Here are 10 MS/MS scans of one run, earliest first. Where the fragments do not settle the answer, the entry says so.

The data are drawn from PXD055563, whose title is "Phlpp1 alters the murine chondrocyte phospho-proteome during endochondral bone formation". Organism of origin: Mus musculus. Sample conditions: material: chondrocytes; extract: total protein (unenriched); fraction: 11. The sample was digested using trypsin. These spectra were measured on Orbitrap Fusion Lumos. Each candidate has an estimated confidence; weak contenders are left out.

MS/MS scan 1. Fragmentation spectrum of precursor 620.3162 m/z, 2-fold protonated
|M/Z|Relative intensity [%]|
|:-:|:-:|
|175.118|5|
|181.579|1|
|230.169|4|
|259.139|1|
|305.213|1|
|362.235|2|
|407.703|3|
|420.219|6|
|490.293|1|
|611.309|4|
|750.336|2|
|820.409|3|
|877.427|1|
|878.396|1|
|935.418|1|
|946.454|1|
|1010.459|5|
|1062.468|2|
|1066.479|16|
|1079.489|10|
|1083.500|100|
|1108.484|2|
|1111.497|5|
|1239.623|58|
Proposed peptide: [+304.2071]-GQGSGEGSTR
Posterior probability: 0.90
Fragment ions:
prec: 1239.623
y4: 420.219
y1: 175.118
prec-H2O^2+: 611.309
b6: 820.409
y8: 750.336
b1: 362.235
b7: 877.427
b2: 490.293
y2-NH3: 259.139
b8-H2O: 946.454
y9: 878.396
intact tag: 305.213

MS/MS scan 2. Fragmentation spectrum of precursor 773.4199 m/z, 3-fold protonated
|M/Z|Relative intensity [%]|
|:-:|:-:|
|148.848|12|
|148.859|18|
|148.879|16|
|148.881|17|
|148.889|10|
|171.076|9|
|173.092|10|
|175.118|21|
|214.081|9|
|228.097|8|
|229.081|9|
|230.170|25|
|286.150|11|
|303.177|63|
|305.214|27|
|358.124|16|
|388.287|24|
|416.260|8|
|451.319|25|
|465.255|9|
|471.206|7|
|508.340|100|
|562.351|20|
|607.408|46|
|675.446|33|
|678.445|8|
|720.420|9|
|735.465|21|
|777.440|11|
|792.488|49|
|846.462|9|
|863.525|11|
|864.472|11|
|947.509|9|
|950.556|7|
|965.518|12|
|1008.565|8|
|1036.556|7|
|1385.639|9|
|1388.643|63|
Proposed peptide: K[+304.2071]EGTGSTATSSGSAGGAVGK[+304.2071]
Posterior probability: 0.90
Runners-up: [+304.2071]-KEGTGSTATSSGSAGGAVGK[+304.2071] (prob. 0.05)
Fragment ions under the best match:
y2: 508.340
y6: 792.488
y3: 607.408
intact tag: 305.214
y1: 451.319
y5: 735.465
b2: 562.351
b7: 965.518
y7: 863.525
b5: 777.440
b6: 864.472
int. TA: 173.092
b6-H2O: 846.462
b4: 720.420
b7-H2O: 947.509
y4: 678.445
a8: 1008.565
y8: 950.556
b8: 1036.556

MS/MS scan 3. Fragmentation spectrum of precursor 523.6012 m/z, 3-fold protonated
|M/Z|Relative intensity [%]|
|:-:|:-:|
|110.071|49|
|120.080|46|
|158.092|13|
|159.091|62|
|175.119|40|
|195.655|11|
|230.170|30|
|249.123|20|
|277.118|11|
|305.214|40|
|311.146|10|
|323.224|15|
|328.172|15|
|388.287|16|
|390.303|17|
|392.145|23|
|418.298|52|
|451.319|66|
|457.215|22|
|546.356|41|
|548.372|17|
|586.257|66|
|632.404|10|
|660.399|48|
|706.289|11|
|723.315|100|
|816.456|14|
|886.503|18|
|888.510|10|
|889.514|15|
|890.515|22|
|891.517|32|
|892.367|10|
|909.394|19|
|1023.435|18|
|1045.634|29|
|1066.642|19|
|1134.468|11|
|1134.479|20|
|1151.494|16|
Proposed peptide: [+304.2071]-IQNWHEEH[+15.9949]R
Posterior probability: 0.90
Fragment ions:
y5: 723.315
y4: 586.257
Imm-W: 159.091
b1: 418.298
Imm-H: 110.071
b3: 660.399
b2: 546.356
intact tag: 305.214
y1: 175.119
y3: 457.215
y6: 909.394
y7: 1023.435
a1: 390.303
y8: 1151.494
y2: 328.172
y1-NH3: 158.092
y8-NH3: 1134.468
y5-NH3: 706.289
a3: 632.404
y2-NH3: 311.146
y6-NH3: 892.367

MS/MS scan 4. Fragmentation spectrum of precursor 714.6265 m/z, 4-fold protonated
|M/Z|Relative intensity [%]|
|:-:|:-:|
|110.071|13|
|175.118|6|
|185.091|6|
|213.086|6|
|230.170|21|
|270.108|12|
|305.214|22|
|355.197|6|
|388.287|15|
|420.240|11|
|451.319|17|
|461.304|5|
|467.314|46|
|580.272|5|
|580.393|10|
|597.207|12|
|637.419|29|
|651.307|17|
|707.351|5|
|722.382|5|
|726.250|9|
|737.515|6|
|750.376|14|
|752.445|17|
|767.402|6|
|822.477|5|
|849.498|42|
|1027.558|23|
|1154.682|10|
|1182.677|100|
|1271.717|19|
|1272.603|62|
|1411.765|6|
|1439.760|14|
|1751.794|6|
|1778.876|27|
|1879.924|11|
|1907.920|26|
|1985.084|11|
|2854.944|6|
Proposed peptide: no reliable match

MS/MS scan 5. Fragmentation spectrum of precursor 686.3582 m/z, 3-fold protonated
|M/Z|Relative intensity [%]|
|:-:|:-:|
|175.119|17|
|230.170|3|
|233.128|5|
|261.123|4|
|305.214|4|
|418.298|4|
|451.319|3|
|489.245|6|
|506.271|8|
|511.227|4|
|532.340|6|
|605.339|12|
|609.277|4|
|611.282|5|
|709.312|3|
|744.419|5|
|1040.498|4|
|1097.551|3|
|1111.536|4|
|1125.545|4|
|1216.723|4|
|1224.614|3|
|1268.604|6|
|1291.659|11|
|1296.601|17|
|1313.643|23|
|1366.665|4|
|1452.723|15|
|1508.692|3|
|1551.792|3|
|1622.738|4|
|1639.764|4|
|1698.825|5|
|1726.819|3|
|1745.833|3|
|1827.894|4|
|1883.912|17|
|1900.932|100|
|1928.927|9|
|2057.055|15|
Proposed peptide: [+304.2071]-INPDGSQSVVEVPYAR + a sodium ion in place of a proton (+21.982 Da) (site open)
Posterior probability: 0.90
Fragment ions:
y1: 175.119
b11: 1452.723
prec: 2057.055
y5: 605.339
y12: 1291.659
y4: 506.271
b2: 532.340
y4-NH3: 489.245
b1: 418.298
y15-NH3: 1622.738
y15: 1639.764
intact tag: 305.214
b8: 1125.545
b9: 1224.614
b12: 1551.792
a8: 1097.551
y14-NH3: 1508.692

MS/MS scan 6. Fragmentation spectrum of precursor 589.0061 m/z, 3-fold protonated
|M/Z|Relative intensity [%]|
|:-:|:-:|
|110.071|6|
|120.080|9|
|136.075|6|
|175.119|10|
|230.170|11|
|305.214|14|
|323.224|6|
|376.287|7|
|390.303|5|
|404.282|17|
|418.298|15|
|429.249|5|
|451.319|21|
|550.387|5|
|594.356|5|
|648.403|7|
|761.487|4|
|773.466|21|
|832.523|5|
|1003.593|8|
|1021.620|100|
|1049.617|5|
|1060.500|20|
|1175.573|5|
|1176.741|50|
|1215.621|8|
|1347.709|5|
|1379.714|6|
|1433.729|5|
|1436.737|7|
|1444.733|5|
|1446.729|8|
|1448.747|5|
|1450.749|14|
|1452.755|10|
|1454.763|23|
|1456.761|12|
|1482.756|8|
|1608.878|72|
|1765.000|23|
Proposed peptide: [+304.2071]-IITVSMEDVK[+304.2071] with a sodium ion in place of a proton (+21.982 Da) (unlocalised)
Posterior probability: 0.40
Fragment ions:
prec: 1765.000
y1: 451.319
b1: 418.298
intact tag: 305.214
b8: 1215.621
a1: 390.303
y9: 1347.709
y2: 550.387

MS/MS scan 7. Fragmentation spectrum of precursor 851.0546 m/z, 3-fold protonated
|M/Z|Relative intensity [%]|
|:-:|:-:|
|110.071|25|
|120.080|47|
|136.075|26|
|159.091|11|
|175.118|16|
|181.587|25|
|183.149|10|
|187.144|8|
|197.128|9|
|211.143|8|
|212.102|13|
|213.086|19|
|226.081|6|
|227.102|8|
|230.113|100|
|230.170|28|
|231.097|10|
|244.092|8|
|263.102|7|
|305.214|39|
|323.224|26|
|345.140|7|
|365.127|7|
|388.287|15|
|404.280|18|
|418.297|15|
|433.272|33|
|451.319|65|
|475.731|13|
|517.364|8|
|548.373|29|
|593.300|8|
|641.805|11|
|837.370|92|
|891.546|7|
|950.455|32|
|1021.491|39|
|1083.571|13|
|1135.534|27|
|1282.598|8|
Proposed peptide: [+304.2071]-QC[+57.0215]EDLANFTENMVVFGC[+57.0215]PN with an M+2 precursor
Posterior probability: 0.90
Fragment ions:
y2: 230.113
b4: 837.370
Imm-F: 120.080
b6: 1021.491
intact tag: 305.214
b1: 433.272
b5: 950.455
b7: 1135.534
y2-NH3: 213.086
y2-H2O: 212.102
int. TE: 231.097
b8: 1282.598
int. EN: 244.092
b2: 593.300
int. TEN: 345.140
int. FGC[+57.0215]: 365.127
int. EN-H2O: 226.081

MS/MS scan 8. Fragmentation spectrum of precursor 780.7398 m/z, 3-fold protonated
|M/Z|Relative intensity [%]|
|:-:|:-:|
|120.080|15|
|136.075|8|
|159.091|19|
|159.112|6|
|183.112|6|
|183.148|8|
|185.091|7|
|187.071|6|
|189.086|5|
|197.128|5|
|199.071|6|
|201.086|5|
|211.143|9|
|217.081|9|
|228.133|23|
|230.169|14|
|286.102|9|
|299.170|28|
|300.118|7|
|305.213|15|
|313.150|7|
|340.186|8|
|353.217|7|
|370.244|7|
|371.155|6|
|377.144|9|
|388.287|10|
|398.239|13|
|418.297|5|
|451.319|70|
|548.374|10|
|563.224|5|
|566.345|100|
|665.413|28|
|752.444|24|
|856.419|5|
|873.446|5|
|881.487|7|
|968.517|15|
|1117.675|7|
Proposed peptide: LNAVVNDFWAEISESVDK[+304.2071]
Posterior probability: 0.99
Fragment ions:
y2: 566.345
y1: 451.319
b3: 299.170
y3: 665.413
y4: 752.444
b2: 228.133
Imm-W: 159.091
intact tag: 305.213
Imm-F: 120.080
y6: 968.517
b4: 398.239
int. NDF: 377.144
int. SE: 217.081
a4: 370.244
y5: 881.487
int. SE-H2O: 199.071
int. AE: 201.086
int. NDFW: 563.224
int. SE-CO: 189.086
b8: 873.446
b8-NH3: 856.419

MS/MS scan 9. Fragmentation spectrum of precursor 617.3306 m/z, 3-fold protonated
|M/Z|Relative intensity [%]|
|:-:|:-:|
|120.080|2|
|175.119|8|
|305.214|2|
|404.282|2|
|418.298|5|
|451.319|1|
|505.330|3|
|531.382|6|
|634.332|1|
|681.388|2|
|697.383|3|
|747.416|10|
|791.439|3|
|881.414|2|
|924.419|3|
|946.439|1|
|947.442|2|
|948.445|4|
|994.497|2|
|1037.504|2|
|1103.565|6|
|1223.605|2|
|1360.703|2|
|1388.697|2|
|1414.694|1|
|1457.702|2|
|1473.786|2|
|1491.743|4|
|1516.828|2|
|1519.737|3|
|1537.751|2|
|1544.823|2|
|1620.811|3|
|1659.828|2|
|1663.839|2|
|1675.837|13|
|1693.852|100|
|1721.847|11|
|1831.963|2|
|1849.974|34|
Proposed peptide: [+304.2071]-ASFSVLGDILGSAMR and a sodium ion in place of a proton (+21.982 Da), position not fixed by the fragments
Posterior probability: 0.40
Fragment ions:
prec: 1849.974
y7: 747.416
y1: 175.119
b8: 1103.565
b4: 697.383
y9-NH3: 924.419
y10-NH3: 1037.504
Imm-F: 120.080
b12: 1473.786
a13: 1516.828
y14-NH3: 1457.702
intact tag: 305.214
b13: 1544.823
y12-NH3: 1223.605
y6: 634.332

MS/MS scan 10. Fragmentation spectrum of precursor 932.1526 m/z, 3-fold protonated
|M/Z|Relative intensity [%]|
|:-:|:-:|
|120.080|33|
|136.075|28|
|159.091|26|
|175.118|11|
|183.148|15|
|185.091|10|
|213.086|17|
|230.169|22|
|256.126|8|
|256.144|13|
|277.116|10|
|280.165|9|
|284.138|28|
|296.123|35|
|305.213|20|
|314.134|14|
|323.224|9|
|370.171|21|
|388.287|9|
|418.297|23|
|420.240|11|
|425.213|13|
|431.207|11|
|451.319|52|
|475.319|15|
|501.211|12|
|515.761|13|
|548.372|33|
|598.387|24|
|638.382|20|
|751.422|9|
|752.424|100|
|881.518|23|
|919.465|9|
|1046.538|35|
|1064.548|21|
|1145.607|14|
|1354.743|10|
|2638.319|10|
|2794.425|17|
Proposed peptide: [+304.2071]-DLQEEMNYITAIIEEQPK[+304.2071] + a sodium ion in place of a proton (+21.982 Da) (site open)
Posterior probability: 0.40
Fragment ions:
y1: 451.319
y2: 548.372
Imm-Y: 136.075
intact tag: 305.213
prec: 2794.425
b1: 420.240
y9: 1354.743
b5: 919.465